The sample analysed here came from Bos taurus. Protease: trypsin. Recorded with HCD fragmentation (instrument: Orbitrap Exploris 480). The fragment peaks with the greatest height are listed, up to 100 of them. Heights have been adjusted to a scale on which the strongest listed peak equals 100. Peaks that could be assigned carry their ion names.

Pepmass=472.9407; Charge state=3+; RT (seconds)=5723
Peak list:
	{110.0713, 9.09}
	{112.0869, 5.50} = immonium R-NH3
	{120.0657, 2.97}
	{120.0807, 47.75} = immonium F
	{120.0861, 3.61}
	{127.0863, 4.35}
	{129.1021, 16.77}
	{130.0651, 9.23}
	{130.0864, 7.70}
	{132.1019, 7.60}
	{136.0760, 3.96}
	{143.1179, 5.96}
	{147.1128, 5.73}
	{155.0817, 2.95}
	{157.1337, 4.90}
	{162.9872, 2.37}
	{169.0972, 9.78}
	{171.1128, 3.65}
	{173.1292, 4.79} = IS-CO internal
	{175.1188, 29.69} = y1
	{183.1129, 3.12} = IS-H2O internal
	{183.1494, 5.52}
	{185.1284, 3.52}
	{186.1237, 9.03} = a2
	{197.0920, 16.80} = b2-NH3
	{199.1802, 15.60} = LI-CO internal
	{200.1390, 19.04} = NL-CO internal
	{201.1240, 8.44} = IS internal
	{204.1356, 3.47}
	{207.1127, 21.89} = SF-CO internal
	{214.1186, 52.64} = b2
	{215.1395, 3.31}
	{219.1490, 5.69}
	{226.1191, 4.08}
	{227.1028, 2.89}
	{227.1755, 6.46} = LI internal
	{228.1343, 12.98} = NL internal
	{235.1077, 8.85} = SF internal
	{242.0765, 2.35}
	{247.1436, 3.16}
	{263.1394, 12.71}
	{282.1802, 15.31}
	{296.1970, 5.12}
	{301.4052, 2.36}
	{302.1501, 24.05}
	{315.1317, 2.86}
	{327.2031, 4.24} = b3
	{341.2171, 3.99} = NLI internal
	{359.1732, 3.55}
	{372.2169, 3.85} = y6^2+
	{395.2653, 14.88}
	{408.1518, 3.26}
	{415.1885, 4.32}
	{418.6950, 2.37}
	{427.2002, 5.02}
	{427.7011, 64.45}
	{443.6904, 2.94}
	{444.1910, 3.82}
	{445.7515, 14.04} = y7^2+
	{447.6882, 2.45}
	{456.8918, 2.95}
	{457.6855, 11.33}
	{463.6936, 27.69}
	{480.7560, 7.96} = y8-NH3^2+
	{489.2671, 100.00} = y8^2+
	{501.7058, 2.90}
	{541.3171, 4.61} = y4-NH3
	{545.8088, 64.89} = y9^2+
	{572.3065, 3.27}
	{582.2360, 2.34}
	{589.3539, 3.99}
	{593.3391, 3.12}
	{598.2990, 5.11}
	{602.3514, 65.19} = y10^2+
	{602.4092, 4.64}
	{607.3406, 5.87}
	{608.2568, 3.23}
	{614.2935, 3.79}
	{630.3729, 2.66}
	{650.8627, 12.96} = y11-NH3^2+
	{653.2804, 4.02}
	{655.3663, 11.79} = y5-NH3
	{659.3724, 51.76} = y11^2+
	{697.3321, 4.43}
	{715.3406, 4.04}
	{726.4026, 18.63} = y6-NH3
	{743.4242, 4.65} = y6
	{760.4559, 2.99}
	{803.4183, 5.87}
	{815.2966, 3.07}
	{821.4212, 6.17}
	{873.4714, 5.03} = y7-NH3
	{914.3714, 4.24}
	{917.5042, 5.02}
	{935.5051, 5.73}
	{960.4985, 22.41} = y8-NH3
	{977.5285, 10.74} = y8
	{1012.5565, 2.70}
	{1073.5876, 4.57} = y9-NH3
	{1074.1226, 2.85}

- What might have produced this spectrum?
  {"VNLISFANNLRR": 0.99}